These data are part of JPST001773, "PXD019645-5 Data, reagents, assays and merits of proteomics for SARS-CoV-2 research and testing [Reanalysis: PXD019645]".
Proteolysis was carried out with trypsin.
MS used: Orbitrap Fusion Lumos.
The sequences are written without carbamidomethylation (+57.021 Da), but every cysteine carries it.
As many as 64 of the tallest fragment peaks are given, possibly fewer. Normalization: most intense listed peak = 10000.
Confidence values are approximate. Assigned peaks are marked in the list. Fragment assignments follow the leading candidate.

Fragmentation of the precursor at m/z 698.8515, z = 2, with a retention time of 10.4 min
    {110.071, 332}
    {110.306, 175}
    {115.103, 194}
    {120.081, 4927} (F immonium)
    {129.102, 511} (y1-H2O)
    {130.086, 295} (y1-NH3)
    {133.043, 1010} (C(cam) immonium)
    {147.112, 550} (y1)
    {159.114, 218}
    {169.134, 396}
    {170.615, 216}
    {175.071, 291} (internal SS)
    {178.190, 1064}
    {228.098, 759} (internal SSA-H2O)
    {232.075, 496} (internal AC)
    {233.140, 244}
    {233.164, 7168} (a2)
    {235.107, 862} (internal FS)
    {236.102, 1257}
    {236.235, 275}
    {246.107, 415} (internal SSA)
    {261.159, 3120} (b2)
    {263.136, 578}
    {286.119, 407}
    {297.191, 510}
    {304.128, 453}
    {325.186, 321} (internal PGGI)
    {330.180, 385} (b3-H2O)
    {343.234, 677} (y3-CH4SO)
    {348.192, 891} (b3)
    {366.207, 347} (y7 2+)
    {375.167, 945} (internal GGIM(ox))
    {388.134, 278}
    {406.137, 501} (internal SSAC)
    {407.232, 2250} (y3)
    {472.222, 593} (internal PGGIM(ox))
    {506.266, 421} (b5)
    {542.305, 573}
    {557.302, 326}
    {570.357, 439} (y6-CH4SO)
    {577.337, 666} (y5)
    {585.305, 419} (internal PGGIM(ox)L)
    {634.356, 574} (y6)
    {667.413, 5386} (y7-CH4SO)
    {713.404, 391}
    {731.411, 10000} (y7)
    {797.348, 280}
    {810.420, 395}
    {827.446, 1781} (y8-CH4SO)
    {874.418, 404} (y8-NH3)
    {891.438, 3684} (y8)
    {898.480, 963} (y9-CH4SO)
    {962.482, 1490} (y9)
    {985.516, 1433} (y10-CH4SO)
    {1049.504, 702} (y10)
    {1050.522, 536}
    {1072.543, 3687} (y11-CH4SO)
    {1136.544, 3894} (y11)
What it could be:
  LFSSACPGGIM(ox)LK, 0.99
Molecular formula: C61H101N15O18S2 | Theoretical neutral mass: 1395.6890 Da | Mass error: -0.4 ppm | Bond coverage: 9 of 12 | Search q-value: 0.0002 | Order not fixed by the main ion series: L1-F2, G9-I10, M11-L12